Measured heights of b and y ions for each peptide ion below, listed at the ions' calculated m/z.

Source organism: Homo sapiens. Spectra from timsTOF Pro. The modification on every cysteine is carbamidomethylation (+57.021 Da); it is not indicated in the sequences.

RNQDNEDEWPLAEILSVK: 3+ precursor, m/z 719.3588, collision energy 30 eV
333.213   136 y3
446.297   352 y4
485.303   1000 y9++
501.200   342 b8++
514.237   146 b4
559.381   266 y5
578.342   302 y10++
594.239   488 b9++
628.280   246 b5
642.766   492 b10++
688.424   608 y6
734.826   101 b12++
757.322   292 b6
759.461   437 y7
872.349   221 b7
872.545   839 y8
912.432   317 b15++
969.598   302 y9
1001.392   387 b8
1155.677   502 y10
1187.471   292 b9

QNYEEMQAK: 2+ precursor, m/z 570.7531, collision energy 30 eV
346.208   825 y3
406.172   525 b3
477.249   1000 y4
535.215   168 b4
606.292   606 y5
735.334   905 y6
795.298   599 b6
898.398   423 y7
923.356   540 b7
1012.440   438 y8

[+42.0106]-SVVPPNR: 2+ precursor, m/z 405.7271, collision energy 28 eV
229.118   185 b2
289.162   224 y2
386.215   290 y3
483.267   1000 y4
582.336   114 y5
681.404   84 y6

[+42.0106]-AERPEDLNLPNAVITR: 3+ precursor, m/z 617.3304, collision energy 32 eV
276.167   655 y2
313.151   328 b5++
370.664   374 b6++
385.730   475 y7++
389.251   370 y3
399.199   134 b3
427.206   235 b7++
484.228   353 b8++
488.319   240 y4
499.293   273 y9++
559.356   281 y5
589.296   332 b10++
625.294   273 b5
646.318   156 b11++
673.399   567 y6
731.370   357 b13++
740.321   655 b6
770.452   1000 y7
853.405   223 b7
883.536   386 y8
967.448   219 b8
997.579   134 y9
1080.532   214 b9

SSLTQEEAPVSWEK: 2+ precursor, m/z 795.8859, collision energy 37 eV
288.155   657 b3
389.203   1000 b4
462.235   168 y3
517.262   591 b5
549.267   737 y4
646.304   285 b6
745.388   445 y6
775.347   431 b7
816.425   649 y7
846.384   409 b8
945.468   372 y8
1074.510   453 y9
1202.569   649 y10
1303.616   365 y11

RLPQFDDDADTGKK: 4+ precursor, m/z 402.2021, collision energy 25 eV
270.192   469 b2
310.174   591 y6++
332.229   848 y3
367.245   439 b3
367.688   573 y7++
433.277   537 y4
494.230   628 b8++
495.304   1000 b4
548.304   610 y5
619.341   317 y6
734.368   500 y7
757.399   299 b6
849.395   561 y8
964.422   378 y9
987.453   780 b8

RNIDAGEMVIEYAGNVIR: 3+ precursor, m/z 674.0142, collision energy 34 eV
288.203   309 y2
378.685   387 b7++
384.235   448 b3
387.271   335 y3
444.206   392 b8++
499.262   289 b4
501.314   304 y4
550.282   242 b10++
558.336   417 y5
614.803   1000 b11++
627.321   258 b6
629.373   680 y6
756.363   722 b7
792.436   335 y7
887.404   345 b8
921.479   469 y8
923.462   227 b17++
986.472   675 b9
1034.563   144 y9
1099.556   175 b10
1133.631   103 y10
1228.599   242 b11

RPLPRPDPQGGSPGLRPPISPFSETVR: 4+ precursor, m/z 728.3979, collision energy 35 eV
310.703   613 b5++
375.235   928 y3
416.743   1000 b7++
566.803   712 y10++
586.320   802 b11++
629.836   838 b12++
706.873   729 b14++
763.415   532 b15++
835.431   369 y7
922.463   369 y8
927.497   865 y18++
991.526   567 y19++
1040.053   487 y20++
1132.600   252 y10

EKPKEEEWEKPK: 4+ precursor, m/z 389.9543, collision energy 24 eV
244.166   688 y2
355.198   604 b3
372.261   1000 y3
435.714   417 b7++
483.293   590 b4
501.303   812 y4
601.806   69 y9++
687.382   410 y5
816.425   639 y6

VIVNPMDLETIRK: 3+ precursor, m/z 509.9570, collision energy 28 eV
303.214   599 y2
426.271   1000 b4
503.273   921 y8++
517.346   614 y4
523.324   504 b5
551.800   842 y9++
608.821   449 y10++
646.388   433 y5
658.356   599 y11++
691.379   527 b12++
714.898   606 y12++
759.472   834 y6
874.499   567 y7
882.475   527 b8
1005.540   590 y8
1102.593   685 y9

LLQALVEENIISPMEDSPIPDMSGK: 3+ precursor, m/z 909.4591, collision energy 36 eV
227.175   255 b2
355.234   120 b3
422.207   190 y4
422.715   299 y8++
426.271   369 b4
466.231   380 y9++
537.234   215 y5
539.355   1000 b5
634.286   701 y6
638.424   223 b6
702.313   518 y13++
745.829   635 y14++
747.371   328 y7
767.466   255 b7
802.371   285 y15++
844.423   449 y8
858.913   318 y16++
896.509   179 b8
931.455   226 y9
980.456   383 y18++
1010.552   131 b9
1044.977   263 y19++
1046.482   234 y10
1123.636   339 b10
1175.525   182 y11
1236.720   131 b11
1306.565   343 y12
1403.618   150 y13
1490.650   139 y14

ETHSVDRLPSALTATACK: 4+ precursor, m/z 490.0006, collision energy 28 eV
307.143   764 y2
368.156   319 b3
378.181   366 y3
382.702   370 y7++
413.196   272 b7++
455.188   287 b4
469.738   390 b8++
479.228   354 y4
510.263   260 y10++
518.265   343 b9++
550.265   370 y5
554.257   142 b5
561.781   358 b10++
597.299   1000 b11++
651.313   610 y6
653.841   307 b12++
704.365   315 b13++
825.385   311 b7
922.466   150 y9
938.469   256 b8
1193.591   39 b11